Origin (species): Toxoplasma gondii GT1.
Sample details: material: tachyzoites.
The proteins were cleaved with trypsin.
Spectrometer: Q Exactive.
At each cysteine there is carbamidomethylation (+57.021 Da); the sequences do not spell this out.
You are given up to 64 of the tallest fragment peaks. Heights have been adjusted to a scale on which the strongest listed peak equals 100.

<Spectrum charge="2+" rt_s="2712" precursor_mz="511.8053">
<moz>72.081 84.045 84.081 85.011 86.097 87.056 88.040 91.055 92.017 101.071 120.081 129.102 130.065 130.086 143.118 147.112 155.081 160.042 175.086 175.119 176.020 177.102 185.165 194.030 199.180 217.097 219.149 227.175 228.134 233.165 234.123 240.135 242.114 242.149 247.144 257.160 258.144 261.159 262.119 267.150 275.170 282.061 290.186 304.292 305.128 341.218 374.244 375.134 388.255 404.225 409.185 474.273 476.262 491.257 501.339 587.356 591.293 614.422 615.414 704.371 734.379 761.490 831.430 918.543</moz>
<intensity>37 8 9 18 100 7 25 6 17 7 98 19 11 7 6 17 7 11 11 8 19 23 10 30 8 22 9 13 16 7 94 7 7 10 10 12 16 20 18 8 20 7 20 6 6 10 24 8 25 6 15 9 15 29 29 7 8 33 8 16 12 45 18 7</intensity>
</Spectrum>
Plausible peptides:
  NFFLLLQK (confidence 0.99)
Mods: none
Elemental formula: C51H79N11O11
Calculated mass: 1021.5961 Da
Error: -0.0 ppm
Backbone bonds with an ion: 6 of 7
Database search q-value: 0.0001
Source protein: Vacuolar import/degradation Vid27 C-terminal domain-containing protein (TGGT1_252510, S7UNE0)
Location: 291-298
Organism: Toxoplasma gondii
Observed mass: 1021.596 Da
Stretches of unproven order: N1-F2
Peak labels: 147.112 [y1]; 275.170 [y2]; 388.255 [y3]; 501.339 [y4]; 614.422 [y5]; 761.490 [y6]; 262.119 [b2]; 409.185 [b3]; 129.102 [y1-H2O]; 130.086 [y1-NH3]; 257.160 [y2-H2O]; 258.144 [y2-NH3]; 87.056 [a1]; 234.123 [a2]; 199.180 [LL-CO internal]; 227.175 [LL internal]; 233.165 [FL-CO internal]; 242.149 [LQ internal]; 261.159 [FL internal]; 374.244 [FLL internal]; 84.045 [Imm-Q-NH3]; 84.081 [Imm-K-NH3]; 86.097 [Imm-L/I]; 101.071 [Imm-Q]; 120.081 [Imm-F]
Further peaks fit a co-eluting peptide: FVLNLIPGSVSATGR (3+), giving 175.119 [y1]; 247.144 [b2]; 404.225 [y4]; 474.273 [b4]; 491.257 [y5]; 587.356 [b5]; 734.379 [y8]; 831.430 [y9]